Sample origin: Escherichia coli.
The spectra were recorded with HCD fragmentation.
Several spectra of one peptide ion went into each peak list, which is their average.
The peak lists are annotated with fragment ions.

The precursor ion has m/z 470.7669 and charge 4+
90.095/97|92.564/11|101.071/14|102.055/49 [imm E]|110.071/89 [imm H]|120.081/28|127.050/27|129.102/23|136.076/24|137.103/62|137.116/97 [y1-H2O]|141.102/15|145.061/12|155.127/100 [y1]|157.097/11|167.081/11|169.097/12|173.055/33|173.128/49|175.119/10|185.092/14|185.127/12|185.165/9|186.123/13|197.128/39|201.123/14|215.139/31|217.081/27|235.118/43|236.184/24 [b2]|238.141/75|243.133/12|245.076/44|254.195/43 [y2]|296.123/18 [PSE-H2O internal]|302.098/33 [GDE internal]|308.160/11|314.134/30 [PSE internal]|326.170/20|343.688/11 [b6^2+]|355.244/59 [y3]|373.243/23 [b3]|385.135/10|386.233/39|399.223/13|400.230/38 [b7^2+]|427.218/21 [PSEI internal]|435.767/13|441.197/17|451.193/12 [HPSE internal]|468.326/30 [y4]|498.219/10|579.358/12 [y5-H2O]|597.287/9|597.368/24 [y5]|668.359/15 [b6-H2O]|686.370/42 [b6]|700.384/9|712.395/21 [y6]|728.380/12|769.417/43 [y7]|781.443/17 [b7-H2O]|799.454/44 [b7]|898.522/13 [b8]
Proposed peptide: VK(+8.01)HPSEIVNVGDEITVK(+8.01)
Estimated confidence: 99%
Could also be: n/a
Modifications: a heavy SILAC label on K2 and a heavy SILAC label on K17 | Formula: C70[13C]12H138N18[15N]4O27 | Theoretical neutral mass: 1879.0386 Da | Explained intensity: 49% | Bond coverage: 12 of 16 | From protein: Small ribosomal subunit protein bS1 (rpsA, P0AG67) | Taxon: Escherichia coli | Order not shown by the fragments: V1-K2, P4-E6, N9-V10